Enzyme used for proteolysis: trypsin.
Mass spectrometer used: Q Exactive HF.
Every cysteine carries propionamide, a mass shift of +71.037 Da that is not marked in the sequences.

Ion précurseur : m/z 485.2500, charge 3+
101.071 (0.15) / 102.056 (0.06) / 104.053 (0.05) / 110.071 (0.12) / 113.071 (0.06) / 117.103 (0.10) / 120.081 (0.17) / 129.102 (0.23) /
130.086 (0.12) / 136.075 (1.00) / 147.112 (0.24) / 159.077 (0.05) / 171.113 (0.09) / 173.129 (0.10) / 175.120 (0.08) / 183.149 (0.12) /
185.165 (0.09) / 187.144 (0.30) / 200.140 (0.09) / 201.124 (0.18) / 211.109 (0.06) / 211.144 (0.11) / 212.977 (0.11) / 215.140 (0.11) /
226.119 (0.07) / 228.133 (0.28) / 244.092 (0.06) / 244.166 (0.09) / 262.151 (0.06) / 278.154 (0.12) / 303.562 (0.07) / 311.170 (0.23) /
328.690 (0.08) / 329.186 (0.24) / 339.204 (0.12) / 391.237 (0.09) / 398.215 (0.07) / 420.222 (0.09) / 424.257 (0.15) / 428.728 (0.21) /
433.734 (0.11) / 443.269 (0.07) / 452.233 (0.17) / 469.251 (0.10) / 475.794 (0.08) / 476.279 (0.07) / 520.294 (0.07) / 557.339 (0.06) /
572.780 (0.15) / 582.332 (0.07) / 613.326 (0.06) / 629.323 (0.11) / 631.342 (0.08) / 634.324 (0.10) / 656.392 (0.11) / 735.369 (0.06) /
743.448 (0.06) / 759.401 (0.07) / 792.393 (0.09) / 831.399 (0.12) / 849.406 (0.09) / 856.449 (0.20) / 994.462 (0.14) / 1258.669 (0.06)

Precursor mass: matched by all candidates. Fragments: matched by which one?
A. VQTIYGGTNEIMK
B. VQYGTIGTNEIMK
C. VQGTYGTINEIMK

It is A, VQTIYGGTNEIMK.

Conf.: 0.99
Assignments: 147.112: y1; 278.154: y2; 391.237: y3; 634.324: y5; 735.369: y6; 792.393: y7; 849.406: y8; 228.133: b2; 329.186: b3; 129.102: y1-H2O; 130.086: y1-NH3; 831.399: y8-H2O; 994.462: y9-H2O; 211.109: b2-NH3; 311.170: b3-H2O; 424.257: b4-H2O; 200.140: a2; 159.077: int. GT; 187.144: int. TI-CO; 215.140: int. TI; 244.092: int. NE; 101.071: imm(Q); 102.056: imm(E); 104.053: imm(M); 136.075: imm(Y)